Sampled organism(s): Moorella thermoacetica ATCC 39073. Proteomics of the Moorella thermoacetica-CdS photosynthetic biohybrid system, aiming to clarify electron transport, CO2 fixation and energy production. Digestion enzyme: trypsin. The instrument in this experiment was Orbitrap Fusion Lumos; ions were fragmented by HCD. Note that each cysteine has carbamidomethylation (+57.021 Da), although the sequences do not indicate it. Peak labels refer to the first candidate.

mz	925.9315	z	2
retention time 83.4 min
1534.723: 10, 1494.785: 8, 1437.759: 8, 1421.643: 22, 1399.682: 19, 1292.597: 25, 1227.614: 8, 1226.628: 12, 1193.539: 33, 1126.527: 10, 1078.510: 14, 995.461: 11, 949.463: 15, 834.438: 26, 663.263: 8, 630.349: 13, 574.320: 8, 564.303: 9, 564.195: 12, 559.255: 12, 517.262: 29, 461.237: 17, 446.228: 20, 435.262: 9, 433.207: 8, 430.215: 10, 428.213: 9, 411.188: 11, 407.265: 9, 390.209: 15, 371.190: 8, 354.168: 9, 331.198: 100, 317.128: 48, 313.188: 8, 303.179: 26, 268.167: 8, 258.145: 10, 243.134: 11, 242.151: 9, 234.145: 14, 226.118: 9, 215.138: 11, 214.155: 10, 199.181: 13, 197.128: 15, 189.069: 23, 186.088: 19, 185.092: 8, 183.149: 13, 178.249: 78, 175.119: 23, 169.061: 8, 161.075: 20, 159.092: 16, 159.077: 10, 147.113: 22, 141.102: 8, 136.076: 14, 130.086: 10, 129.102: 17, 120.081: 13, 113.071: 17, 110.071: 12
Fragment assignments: immonium F at 120.081 | y1-H2O+ at 129.102 | y1-NH3+ at 130.086 | y1+ at 147.113 | a2+ at 161.075 | int PS at 185.092 | b2+ at 189.069 | int QL-CO at 214.155 | int LE-CO at 215.138 | y2+ at 234.145 | int QL at 242.151 | int LE at 243.134 | y3-H2O+ at 313.188 | b3+ at 317.128 | y3+ at 331.198 | int QLE at 371.190 | y4-H2O+ at 428.213 | b4+ at 430.215 | int DGFI at 433.207 | y4+ at 446.228 | y5+ at 517.262 | b5+ at 559.255 | y6+ at 630.349 | y8+ at 834.438 | y9+ at 949.463 | y10+ at 1078.510 | y11+ at 1193.539 | y12+ at 1292.597 | y13+ at 1421.643 | y14+ at 1534.723
Candidate sequences:
#1 GMQLEVDEDGFIADPSK (99%)
Chemical formula: C79H123N19O30S
Monoisotopic mass: 1849.8404 Da
Mass error: +4.3 ppm
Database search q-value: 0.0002
Organism: Moorella thermoacetica
Observed mass: 1849.848 Da
Termini: one end was not made by the enzyme
Order not fixed by the main ion series: G1-M2, G10-F11